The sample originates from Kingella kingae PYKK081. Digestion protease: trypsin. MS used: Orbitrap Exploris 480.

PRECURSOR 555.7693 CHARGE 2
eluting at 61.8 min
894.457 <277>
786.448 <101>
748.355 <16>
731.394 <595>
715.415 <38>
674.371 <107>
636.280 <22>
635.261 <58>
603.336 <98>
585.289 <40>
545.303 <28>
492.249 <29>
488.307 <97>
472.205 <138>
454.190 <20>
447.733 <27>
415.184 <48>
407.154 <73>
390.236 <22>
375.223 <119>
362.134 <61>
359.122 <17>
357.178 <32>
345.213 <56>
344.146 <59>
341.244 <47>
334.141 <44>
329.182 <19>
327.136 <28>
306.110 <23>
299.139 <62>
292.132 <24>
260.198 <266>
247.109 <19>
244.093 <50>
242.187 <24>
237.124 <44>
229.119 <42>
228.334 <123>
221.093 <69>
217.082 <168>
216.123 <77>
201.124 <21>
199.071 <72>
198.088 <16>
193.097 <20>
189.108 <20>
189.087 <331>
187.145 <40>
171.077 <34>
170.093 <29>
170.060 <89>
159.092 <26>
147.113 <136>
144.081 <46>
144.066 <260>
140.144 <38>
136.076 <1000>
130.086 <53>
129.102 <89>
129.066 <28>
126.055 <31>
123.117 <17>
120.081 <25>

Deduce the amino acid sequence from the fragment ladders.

With a charge of 2+, the precursor at m/z 555.7693 amounts to 1109.524 Da as a neutral molecule.

The y series is read from the C-terminus and starts from water plus a proton (19.018):
y1 147.113: +128.095 = K
y2 260.198: +113.085 = L/I
y3 375.223: +115.025 = D
y4 488.307: +113.084 = L/I
y5 603.336: +115.029 = D
y6 674.371: +71.035 = A
y7 731.394: +57.023 = G
y8 894.457: +163.063 = Y
Step from the last y ion to MH+: 216.07 = a gap, perhaps D + T, or E + S

Partial sequence: <gap 216.07>YGADLDLK. Mass does not tell L from I, so L stands for either.

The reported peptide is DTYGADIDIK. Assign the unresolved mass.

The gap of 216.07 is DT, calculated 216.075.
Peptide mass: 1109.524 Da (calculated).

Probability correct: 99%
Peaks accounted for: 129.066 internal-GA, 129.102 y1-H2O, 130.086 y1-NH3, 136.076 imm. Y, 147.113 y1, 189.087 a2, 193.097 internal-YG-CO, 199.071 b2-H2O, 201.124 internal-DI-CO, 217.082 b2, 221.093 internal-YG, 229.119 internal-DI, 242.187 y2-H2O, 244.093 internal-GAD, 260.198 y2, 292.132 internal-YGA, 344.146 internal-DID, 357.178 internal-GADI, 362.134 b3-H2O, 375.223 y3, 407.154 internal-YGAD, 415.184 internal-ADID, 447.733 y8^2+, 488.307 y4, 603.336 y5, 674.371 y6, 731.394 y7, 894.457 y8